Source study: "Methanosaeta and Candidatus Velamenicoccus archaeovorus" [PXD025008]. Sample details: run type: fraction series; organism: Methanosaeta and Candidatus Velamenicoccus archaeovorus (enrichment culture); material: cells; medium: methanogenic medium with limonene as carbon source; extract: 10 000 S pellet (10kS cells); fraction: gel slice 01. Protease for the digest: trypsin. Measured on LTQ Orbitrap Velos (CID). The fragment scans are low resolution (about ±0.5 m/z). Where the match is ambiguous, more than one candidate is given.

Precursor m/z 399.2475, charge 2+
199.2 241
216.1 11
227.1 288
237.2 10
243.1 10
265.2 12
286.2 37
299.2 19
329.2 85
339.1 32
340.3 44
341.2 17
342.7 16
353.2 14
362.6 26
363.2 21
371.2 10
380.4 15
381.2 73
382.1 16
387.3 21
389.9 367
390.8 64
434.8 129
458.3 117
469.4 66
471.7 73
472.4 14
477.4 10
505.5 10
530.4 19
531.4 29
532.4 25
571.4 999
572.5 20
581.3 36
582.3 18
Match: LILEPGR
Certainty: strong, 90%
Molecular formula: C36H64N10O10
Theoretical neutral mass: 796.4807 Da
Precursor error: -0.3 ppm
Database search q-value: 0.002
Precursor neutral mass: 796.480 Da
Annotation: {"199.2": "a2", "227.1": "b2", "286.2": "y5²⁺", "329.2": "y3", "340.3": "b3", "389.9": "precursor-H2O²⁺", "458.3": "y4", "469.4": "b4", "571.4": "y5", "572.5": "y5 M+1"}